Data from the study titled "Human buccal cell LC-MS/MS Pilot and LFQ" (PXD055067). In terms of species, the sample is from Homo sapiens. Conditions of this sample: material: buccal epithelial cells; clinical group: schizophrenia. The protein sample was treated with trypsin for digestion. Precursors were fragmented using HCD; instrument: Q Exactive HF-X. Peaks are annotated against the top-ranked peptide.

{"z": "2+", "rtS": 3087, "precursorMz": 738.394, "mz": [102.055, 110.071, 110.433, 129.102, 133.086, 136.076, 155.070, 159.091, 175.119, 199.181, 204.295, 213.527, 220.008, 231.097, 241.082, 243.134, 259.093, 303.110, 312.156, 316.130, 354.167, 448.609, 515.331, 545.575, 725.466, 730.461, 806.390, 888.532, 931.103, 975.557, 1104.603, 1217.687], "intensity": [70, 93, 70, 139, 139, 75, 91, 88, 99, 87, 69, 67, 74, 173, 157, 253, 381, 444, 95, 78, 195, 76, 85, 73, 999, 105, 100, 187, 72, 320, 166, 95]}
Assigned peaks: [(175.119, "y1+ +R"), (515.331, "y5+"), (725.466, "y7+ +PL"), (888.532, "y8+ +Y"), (975.557, "y9+ +S"), (1104.603, "y10+ +E"), (1217.687, "y11+ +L"), (259.093, "b2+ +EE"), (241.082, "b2-H2O+"), (354.167, "b3-H2O+"), (102.055, "a1+"), (231.097, "a2+"), (243.134, "int(EL)"), (136.076, "imm Y")]
Peptide call: EELESYPLGAIVR, probability 0.99
Calculated monoisotopic mass: 1474.7668 Da | Backbone bonds with an ion: 7 of 12 | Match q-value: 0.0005 | Protein's organism: Homo sapiens | Precursor neutral mass: 1474.773 Da | Stretches of unproven order: P7-L8, G9-V12